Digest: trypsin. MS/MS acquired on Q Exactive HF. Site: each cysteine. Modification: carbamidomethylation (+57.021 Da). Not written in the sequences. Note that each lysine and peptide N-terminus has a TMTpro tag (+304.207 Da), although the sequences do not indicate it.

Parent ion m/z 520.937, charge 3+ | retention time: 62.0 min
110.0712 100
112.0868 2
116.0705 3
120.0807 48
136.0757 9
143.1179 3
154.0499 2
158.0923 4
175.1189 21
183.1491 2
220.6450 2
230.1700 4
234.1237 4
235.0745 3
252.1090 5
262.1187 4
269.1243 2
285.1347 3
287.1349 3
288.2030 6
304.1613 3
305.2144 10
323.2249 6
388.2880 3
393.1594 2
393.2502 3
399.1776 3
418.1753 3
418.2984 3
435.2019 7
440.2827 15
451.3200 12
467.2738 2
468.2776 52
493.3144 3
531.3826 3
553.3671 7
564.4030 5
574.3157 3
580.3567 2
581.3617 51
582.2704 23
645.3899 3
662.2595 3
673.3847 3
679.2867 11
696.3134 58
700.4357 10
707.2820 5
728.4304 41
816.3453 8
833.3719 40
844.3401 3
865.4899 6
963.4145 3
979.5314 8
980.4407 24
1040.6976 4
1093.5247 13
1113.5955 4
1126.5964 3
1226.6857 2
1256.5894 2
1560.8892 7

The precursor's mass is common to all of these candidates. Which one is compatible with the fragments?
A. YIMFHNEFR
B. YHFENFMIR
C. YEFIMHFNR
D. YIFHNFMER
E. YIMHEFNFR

Choice D, YIFHNFMER.

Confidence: 99%
Explained peaks: 110.0712 = H immonium; 112.0868 = R-NH3 immonium; 120.0807 = F immonium; 136.0757 = Y immonium; 158.0923 = y1-NH3; 175.1189 = y1; 234.1237 = NF-CO internal; 252.1090 = HN internal; 262.1187 = NF internal; 285.1347 = FH internal; 287.1349 = y2-NH3; 304.1613 = y2; 305.2144 = tag ion; 393.1594 = NFM internal; 399.1776 = FHN internal; 418.1753 = y3-NH3; 435.2019 = y3; 440.2827 = a1; 468.2776 = b1; 553.3671 = a2; 581.3617 = b2; 582.2704 = y4; 679.2867 = y5-NH3; 696.3134 = y5; 700.4357 = a3; 728.4304 = b3; 816.3453 = y6-NH3; 833.3719 = y6; 865.4899 = b4; 963.4145 = y7-NH3; 979.5314 = b5; 980.4407 = y7; 1093.5247 = y8; 1126.5964 = b6